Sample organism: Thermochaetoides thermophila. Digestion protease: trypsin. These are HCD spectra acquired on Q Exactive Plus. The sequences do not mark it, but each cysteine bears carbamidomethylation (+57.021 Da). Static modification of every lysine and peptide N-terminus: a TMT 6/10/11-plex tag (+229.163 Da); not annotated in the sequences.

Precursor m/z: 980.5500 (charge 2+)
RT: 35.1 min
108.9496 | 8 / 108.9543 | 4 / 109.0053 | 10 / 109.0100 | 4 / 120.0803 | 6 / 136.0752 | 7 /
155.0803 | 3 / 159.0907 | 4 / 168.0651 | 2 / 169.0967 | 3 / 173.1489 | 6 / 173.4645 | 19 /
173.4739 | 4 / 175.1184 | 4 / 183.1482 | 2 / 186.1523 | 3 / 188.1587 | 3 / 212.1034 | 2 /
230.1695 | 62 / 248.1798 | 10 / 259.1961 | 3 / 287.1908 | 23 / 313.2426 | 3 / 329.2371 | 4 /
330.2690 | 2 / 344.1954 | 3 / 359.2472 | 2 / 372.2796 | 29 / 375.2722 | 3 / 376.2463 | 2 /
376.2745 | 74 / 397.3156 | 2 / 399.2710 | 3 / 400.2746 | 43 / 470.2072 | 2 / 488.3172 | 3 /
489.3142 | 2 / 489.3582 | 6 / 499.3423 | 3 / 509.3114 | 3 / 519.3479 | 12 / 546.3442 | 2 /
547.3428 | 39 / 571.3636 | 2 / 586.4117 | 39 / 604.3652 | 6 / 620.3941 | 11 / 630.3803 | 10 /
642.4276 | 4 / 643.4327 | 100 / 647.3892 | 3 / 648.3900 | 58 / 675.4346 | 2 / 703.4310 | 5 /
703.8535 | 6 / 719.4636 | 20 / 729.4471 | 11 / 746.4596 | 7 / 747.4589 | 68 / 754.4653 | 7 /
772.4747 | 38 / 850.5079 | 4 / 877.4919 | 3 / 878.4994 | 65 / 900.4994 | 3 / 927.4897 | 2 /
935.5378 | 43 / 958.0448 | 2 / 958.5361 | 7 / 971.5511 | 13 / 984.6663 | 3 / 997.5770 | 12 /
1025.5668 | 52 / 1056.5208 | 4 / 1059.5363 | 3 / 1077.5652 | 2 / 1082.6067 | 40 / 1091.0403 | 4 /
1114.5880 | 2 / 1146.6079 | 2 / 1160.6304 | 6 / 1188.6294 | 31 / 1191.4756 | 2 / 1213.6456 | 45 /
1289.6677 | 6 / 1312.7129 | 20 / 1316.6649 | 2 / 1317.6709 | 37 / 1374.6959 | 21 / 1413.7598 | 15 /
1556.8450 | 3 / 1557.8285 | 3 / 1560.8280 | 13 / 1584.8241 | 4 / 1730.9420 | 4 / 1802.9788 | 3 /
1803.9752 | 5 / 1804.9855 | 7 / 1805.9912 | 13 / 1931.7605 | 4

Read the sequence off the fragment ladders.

Neutral mass 1959.085 Da (precursor m/z 980.5500, 2+).

Here is the y series, read from the C-terminus and starting from water plus a proton (19.018):
y1 376.2745: +357.2567 = K(+229.16)
y2 489.3582: +113.0837 = L/I
y3 586.4117: +97.0535 = P
y4 643.4327: +57.0210 = G
y5 772.4747: +129.0420 = E
y6 935.5378: +163.0631 = Y
y7 1082.6067: +147.0689 = F
y8 1213.6456: +131.0389 = M
y9 1312.7129: +99.0673 = V
y10 1413.7598: +101.0469 = T
y11 1560.8280: +147.0682 = F
MH+ minus the last y ion: 399.26 = a gap that fits A + V, or G + L/I, after taking off the terminal +229.16 (order open)

b ladder from the N-terminus, baseline proton = 1.007:
b1 287.1908: +286.1835 = G with the terminal +229.16
b2 400.2746: +113.0838 = L/I
b3 547.3428: +147.0682 = F
b4 648.3900: +101.0472 = T
b5 747.4589: +99.0689 = V
b6 878.4994: +131.0405 = M
b7 1025.5668: +147.0674 = F
b8 1188.6294: +163.0626 = Y
b9 1317.6709: +129.0415 = E
b10 1374.6959: +57.0250 = G
b12 1584.8241: +210.1282 = a gap that fits L/I + P (order open)
From the last b ion to the whole peptide (MH+ - H2O): 357.26 = K(+229.16)

Record: peptide GIFTVMFYEGPIK, matched; mass 1959.095 Da, calculated. The mass differences alone cannot distinguish L from I.

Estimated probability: 99%
Ion assignments:
- imm F, 120.0803
- imm Y, 136.0752
- internal GP, 155.0803
- whole tag, 230.1695
- a1, 259.1961
- b1, 287.1908
- y1-NH3, 359.2472
- a2, 372.2796
- y1, 376.2745
- b2, 400.2746
- y2, 489.3582
- a3, 519.3479
- b3, 547.3428
- y3, 586.4117
- a4, 620.3941
- b4-H2O, 630.3803
- y4, 643.4327
- b4, 648.3900
- a5, 719.4636
- b5-H2O, 729.4471
- b5, 747.4589
- y5-H2O, 754.4653
- y5, 772.4747
- a6, 850.5079
- b6, 878.4994
- y6, 935.5378
- parent-H2O^2+, 971.5511
- a7, 997.5770
- b7, 1025.5668
- y7, 1082.6067
- a8, 1160.6304
- b8, 1188.6294
- y8, 1213.6456
- y9, 1312.7129
- b9, 1317.6709
- b10, 1374.6959
- y10, 1413.7598
- y11, 1560.8280
- b12, 1584.8241